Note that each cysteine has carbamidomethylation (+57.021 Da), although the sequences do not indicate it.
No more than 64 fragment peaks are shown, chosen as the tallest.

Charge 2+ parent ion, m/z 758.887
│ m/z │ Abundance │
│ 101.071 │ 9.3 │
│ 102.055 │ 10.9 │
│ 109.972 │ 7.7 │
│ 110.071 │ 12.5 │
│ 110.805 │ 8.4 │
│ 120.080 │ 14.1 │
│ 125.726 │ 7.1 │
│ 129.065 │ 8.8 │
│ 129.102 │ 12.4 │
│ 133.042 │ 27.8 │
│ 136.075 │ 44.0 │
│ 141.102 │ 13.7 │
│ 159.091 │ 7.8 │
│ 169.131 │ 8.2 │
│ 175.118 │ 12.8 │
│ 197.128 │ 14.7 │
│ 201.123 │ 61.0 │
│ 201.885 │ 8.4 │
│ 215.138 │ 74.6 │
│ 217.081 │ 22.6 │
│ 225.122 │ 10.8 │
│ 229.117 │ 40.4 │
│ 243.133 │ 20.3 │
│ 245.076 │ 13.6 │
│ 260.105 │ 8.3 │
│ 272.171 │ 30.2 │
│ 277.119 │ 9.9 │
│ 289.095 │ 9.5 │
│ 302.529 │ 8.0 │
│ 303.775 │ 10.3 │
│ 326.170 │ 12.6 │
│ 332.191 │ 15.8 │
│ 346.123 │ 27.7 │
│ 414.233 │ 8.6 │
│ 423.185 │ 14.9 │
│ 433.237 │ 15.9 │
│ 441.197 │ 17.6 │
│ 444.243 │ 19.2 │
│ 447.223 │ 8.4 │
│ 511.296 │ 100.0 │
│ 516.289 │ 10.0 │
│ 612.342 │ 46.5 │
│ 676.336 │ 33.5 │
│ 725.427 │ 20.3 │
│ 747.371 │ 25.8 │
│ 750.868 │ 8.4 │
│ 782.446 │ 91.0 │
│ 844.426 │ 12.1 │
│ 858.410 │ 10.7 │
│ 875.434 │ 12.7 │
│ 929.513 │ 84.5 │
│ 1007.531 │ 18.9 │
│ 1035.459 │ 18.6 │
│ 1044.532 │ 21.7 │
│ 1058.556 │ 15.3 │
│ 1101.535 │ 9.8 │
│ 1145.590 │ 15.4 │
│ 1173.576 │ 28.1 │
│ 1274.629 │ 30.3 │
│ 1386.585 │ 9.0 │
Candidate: EITDEFGLTPAAPR (confidence 99%)
PTMs: none | Molecular formula: C67H105N17O23 | Monoisotopic mass: 1515.7569 Da | Explained intensity: 54% | Backbone bonds with an ion: 10 of 13 | Protein match: Uncharacterized protein LOC116290008 (LOC116290008, A0A6P8H8T6) | Protein positions: 1627-1640 | Precursor neutral mass: 1515.759 Da
Interpreted peaks:
* 102.055 = a1
* 120.080 = F immonium
* 175.118 = y1
* 215.138 = a2
* 217.081 = internal TD
* 225.122 = b2-H2O
* 243.133 = b2
* 245.076 = internal DE
* 272.171 = y2
* 277.119 = internal EF
* 326.170 = b3-H2O
* 346.123 = internal TDE
* 441.197 = b4-H2O
* 447.223 = internal EFGL
* 511.296 = y5
* 612.342 = y6
* 725.427 = y7
* 782.446 = y8
* 929.513 = y9
* 1058.556 = y10
* 1173.576 = y11
* 1274.629 = y12

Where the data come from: The sample was sourced from Actinia fragacea. Recorded for this sample: extract: SDT buffer protein extract, trypsin digest. Digestion enzyme: trypsin. Run on Q Exactive HF.